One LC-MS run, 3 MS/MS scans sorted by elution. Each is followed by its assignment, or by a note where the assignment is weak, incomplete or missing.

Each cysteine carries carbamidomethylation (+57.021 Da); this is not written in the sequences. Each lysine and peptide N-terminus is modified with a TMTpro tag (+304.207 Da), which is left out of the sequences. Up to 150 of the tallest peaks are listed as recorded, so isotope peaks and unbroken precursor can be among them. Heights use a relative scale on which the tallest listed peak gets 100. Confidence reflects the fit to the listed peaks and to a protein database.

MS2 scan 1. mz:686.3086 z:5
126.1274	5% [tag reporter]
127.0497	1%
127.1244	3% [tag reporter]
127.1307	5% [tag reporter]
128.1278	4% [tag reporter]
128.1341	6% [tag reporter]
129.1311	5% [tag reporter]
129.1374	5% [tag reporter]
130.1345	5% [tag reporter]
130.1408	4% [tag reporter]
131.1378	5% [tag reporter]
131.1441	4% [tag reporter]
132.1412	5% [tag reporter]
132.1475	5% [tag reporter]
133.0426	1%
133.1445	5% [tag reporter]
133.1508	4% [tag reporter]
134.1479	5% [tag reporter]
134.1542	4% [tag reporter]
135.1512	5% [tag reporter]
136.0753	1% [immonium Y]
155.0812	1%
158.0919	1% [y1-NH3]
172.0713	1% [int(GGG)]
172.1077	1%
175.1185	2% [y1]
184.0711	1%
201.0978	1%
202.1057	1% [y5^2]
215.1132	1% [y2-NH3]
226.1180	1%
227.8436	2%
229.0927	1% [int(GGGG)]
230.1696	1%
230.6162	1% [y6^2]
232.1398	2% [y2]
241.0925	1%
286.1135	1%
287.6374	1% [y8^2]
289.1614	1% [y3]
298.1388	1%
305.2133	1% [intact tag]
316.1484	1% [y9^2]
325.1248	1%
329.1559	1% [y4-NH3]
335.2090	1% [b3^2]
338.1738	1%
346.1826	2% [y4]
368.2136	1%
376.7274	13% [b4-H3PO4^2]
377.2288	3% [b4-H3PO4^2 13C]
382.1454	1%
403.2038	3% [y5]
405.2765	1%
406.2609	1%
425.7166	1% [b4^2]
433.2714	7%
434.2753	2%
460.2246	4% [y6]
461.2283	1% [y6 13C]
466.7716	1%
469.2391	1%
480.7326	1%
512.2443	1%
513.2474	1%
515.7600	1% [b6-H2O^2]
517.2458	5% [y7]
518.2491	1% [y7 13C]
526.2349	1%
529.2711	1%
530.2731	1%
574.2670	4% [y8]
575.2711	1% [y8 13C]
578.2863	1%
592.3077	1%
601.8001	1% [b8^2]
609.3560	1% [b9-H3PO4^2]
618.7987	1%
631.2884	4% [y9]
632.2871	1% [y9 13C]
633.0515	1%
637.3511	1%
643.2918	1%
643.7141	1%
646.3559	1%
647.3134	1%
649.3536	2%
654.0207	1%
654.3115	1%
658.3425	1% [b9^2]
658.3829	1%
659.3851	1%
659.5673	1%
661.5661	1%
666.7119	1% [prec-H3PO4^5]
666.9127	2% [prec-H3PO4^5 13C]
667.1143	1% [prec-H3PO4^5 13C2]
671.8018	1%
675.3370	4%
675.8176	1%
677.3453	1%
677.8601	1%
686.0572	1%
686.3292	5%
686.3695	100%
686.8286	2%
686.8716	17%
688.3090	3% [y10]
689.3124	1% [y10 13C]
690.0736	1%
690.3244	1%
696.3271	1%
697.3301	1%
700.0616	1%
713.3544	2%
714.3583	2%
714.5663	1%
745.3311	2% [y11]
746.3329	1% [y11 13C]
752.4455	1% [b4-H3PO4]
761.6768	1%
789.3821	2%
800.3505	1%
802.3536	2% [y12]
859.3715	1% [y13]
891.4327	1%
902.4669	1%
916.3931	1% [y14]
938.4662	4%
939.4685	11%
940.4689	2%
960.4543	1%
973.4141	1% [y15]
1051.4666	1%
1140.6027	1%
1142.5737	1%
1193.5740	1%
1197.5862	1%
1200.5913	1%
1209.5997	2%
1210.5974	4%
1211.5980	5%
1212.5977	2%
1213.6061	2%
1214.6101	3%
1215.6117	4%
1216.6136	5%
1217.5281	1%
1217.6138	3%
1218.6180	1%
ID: RAHT[+79.9663]PTPGIYM[+15.9949]GRPTHS[+79.9663]GGGGGGGGGGGGGGGGR [tentative, 50%]; or RAHT[+79.9663]PTPGIYM[+15.9949]GRPT[+79.9663]HSGGGGGGGGGGGGGGGGR [doubtful, 30%]; or RAHT[+79.9663]PTPGIY[+79.9663]M[+15.9949]GRPTHSGGGGGGGGGGGGGGGGR [doubtful, 10%]; or RAHT[+79.9663]PT[+79.9663]PGIYM[+15.9949]GRPTHSGGGGGGGGGGGGGGGGR [doubtful, 5%]
Observed mass: 3426.507 Da
Probable second peptide in the scan: QPQPSPAEGR (2+), giving y5 (529.2711), b3 (658.3829), y7 (713.3544), y9 (938.4662)

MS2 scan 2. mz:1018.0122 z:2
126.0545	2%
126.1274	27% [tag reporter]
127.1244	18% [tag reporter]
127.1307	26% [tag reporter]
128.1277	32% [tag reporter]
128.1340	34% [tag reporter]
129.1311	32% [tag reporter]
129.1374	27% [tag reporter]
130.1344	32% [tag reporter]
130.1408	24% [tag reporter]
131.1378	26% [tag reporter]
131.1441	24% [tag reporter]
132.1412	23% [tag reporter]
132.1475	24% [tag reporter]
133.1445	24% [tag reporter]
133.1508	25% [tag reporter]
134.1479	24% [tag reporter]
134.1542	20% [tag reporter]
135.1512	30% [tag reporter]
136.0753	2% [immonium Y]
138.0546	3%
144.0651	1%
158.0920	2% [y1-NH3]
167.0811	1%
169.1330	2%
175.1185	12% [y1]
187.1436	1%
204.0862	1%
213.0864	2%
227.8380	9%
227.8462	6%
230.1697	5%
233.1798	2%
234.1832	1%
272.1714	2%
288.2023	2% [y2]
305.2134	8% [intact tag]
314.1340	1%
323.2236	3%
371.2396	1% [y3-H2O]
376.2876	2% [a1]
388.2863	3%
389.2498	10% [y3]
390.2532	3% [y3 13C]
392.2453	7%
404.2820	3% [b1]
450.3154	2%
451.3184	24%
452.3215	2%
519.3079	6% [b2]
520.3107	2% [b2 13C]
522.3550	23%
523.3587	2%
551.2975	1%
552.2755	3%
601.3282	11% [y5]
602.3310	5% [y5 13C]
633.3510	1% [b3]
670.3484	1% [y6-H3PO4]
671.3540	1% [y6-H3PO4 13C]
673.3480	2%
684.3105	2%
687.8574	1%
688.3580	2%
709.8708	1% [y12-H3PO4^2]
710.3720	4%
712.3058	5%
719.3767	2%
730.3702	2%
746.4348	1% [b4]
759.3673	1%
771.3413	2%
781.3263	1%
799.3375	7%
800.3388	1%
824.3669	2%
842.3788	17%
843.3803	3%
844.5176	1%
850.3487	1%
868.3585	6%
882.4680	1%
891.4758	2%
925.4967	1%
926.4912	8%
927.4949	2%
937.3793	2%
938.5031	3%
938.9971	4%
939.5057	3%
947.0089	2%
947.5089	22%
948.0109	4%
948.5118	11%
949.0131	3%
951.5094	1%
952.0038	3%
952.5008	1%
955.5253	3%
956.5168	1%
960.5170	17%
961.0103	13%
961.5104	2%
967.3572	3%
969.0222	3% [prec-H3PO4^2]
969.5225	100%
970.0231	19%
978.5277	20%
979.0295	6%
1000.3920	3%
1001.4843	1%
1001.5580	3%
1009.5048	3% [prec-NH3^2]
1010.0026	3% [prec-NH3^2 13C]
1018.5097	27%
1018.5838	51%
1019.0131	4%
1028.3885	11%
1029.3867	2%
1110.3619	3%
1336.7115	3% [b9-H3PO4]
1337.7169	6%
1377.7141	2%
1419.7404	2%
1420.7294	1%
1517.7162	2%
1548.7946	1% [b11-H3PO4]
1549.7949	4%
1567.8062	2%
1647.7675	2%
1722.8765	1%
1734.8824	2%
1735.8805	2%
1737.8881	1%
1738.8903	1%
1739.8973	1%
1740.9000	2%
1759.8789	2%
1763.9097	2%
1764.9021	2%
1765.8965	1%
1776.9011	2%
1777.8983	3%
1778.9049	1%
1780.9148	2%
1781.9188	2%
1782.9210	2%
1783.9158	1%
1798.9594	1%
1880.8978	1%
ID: VDNLTYRTS[+79.9663]PDTLR [tentative, 45%]; or VDNLT[+79.9663]YRTSPDTLR [doubtful, 25%]; or VDNLTYRT[+79.9663]SPDTLR [doubtful, 20%]
Observed mass: 2034.010 Da

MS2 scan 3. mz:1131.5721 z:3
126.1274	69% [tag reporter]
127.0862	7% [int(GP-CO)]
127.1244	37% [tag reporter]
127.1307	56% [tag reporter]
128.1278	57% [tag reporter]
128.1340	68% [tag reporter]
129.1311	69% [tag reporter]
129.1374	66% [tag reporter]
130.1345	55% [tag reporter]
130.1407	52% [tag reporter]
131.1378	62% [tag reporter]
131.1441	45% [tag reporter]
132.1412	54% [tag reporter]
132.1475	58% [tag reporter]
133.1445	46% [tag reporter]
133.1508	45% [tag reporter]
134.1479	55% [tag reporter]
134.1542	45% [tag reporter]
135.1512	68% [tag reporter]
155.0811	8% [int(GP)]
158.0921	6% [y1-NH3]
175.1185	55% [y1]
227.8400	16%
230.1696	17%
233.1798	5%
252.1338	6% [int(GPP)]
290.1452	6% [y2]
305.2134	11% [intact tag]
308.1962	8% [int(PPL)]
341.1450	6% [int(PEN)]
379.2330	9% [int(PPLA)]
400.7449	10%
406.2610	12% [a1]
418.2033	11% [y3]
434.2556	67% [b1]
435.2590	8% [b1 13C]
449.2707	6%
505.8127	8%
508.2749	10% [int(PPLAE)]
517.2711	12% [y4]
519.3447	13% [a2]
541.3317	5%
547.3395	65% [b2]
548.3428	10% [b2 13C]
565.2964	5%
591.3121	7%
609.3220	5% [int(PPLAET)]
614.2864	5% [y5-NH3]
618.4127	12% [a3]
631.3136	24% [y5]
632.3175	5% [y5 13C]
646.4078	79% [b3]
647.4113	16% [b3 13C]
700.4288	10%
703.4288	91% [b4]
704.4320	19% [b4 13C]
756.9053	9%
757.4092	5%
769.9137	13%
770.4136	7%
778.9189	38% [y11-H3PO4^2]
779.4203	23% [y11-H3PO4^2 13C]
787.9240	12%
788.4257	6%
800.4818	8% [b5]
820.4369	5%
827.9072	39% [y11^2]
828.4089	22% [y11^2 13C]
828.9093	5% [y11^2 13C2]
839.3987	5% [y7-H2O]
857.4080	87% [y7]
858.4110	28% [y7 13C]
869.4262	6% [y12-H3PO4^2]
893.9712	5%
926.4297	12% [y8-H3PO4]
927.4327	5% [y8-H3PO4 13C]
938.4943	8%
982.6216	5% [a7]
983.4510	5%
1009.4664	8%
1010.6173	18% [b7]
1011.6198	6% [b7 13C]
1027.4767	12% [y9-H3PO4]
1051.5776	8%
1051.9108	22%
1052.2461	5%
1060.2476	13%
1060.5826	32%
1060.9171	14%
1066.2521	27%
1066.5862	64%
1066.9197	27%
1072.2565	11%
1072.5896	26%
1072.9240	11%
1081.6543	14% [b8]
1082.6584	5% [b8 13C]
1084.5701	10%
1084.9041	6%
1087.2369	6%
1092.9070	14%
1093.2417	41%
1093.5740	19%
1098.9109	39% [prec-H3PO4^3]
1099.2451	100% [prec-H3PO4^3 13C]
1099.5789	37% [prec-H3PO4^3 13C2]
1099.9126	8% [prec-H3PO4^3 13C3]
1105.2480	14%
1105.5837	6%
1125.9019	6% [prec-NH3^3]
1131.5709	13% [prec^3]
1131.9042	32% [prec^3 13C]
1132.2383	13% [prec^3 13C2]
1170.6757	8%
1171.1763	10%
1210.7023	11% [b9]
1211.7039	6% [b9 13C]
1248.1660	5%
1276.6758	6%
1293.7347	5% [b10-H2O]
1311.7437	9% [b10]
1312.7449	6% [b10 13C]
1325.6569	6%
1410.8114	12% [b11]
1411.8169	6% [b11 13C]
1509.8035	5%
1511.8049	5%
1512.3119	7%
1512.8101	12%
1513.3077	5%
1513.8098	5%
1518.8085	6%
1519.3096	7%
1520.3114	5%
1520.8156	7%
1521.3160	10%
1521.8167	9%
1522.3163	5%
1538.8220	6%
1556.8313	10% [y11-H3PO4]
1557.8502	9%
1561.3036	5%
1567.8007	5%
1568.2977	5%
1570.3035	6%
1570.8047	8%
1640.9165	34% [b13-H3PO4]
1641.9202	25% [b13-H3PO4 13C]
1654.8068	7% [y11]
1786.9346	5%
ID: ELVGPPLAETVFT[+79.9663]PKTS[+79.9663]PENVQDR [fairly confident, 95%]
Molecular formula: C132[13C]14H238N32[15N]4O51P2; Mass error: -0.5 ppm; Backbone bonds with an ion: 17 of 23; Observed mass: 3391.694 Da; Residues the ladder does not order: P6-L7, F12-T13, P14-S17, P18-E19

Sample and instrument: The sample analysed here came from Homo sapiens. Sample details: method: TMTpro 18-plex, Orbitrap HCD MS2. The proteins were cleaved with trypsin. Precursors were fragmented using HCD.